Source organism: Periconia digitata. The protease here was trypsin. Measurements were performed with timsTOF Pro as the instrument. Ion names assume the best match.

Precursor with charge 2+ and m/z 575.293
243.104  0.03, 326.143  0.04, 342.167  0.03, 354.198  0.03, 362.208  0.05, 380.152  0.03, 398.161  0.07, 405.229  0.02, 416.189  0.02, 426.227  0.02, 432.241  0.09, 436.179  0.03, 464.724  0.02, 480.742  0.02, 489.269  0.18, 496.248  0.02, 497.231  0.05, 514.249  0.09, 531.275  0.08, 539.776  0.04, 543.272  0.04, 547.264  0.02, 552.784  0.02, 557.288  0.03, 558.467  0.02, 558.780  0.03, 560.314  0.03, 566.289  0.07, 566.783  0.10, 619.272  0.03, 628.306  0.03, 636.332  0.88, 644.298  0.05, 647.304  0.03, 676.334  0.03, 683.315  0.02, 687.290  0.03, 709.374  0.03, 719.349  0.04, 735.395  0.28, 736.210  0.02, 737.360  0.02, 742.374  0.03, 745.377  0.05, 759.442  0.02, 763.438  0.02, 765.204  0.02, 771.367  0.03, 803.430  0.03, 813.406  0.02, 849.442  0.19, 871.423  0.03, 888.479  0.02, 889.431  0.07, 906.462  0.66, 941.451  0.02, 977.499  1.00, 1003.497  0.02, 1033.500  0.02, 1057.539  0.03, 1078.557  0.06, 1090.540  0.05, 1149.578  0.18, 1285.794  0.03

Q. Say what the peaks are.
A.
mz,ion
432.241,y4
489.269,y5 +G
636.332,y6 +F
735.395,y7 +V
849.442,y8 +N
906.462,y9 +G
977.499,y10 +A
1078.557,y11 +T
539.776,y11²⁺
514.249,b6
1003.497,b11
889.431,y9-NH3
480.742,y10-NH3²⁺
398.161,b5-NH3
496.248,b6-H2O
497.231,b6-NH3
644.298,b7-NH3
771.367,b9-H2O
871.423,b10-NH3
566.289,precursor-H2O²⁺
566.783,precursor-NH3²⁺
1149.578,precursor

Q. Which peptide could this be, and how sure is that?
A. {"ATAGNVFGAVDK": "99%"}

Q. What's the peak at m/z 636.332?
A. At m/z 636.332 the ion is y6, which denotes the last 6 residues (FGAVDK), charge 1+.

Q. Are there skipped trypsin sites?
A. No, none.

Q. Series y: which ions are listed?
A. y4, y5, y6, y7, y8, y9, y10 and y11.